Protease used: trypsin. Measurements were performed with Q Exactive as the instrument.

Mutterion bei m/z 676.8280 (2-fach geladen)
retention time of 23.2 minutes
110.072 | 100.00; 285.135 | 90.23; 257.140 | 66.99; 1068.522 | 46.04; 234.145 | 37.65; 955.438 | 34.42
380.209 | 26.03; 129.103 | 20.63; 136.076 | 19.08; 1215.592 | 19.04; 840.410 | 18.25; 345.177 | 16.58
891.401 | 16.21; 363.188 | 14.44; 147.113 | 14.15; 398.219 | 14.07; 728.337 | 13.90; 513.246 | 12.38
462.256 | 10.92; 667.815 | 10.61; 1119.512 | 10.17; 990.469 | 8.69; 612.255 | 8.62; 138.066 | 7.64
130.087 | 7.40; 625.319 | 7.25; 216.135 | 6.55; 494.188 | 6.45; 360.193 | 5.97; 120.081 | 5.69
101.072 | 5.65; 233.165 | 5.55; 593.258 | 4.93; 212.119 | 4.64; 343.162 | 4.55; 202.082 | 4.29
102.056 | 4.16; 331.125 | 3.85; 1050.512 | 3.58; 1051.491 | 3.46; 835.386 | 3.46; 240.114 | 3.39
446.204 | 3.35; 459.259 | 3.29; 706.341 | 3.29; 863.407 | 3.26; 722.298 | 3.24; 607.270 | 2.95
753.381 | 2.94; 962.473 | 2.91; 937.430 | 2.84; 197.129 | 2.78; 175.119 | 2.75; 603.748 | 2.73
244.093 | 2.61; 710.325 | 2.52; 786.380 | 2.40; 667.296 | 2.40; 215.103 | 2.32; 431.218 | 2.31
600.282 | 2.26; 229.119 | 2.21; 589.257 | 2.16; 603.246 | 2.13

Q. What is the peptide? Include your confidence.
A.
1. HFIN(deam)SQYVESK (99%)

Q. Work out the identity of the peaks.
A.
  101.072 imm. Q
  102.056 imm. E
  110.072 imm. H
  120.081 imm. F
  129.103 y_1-H2O
  130.087 y_1-NH3
  136.076 imm. Y
  147.113 y_1
  216.135 y_2-H2O
  229.119 internal-IN(deam)
  234.145 y_2
  257.140 a_2
  285.135 b_2
  331.125 internal-N(deam)SQ
  345.177 y_3-H2O
  363.188 y_3
  380.209 b_3-H2O
  398.219 b_3
  446.204 b_7++
  462.256 y_4
  494.188 internal-N(deam)SQY
  513.246 b_4
  600.282 b_5
  625.319 y_5
  710.325 b_6-H2O
  728.337 b_6
  753.381 y_6
  840.410 y_7
  863.407 a_7
  891.401 b_7
  937.430 y_8-H2O
  955.438 y_8
  962.473 a_8
  990.469 b_8
  1050.512 y_9-H2O
  1051.491 y_9-NH3
  1068.522 y_9
  1119.512 b_9
  1215.592 y_10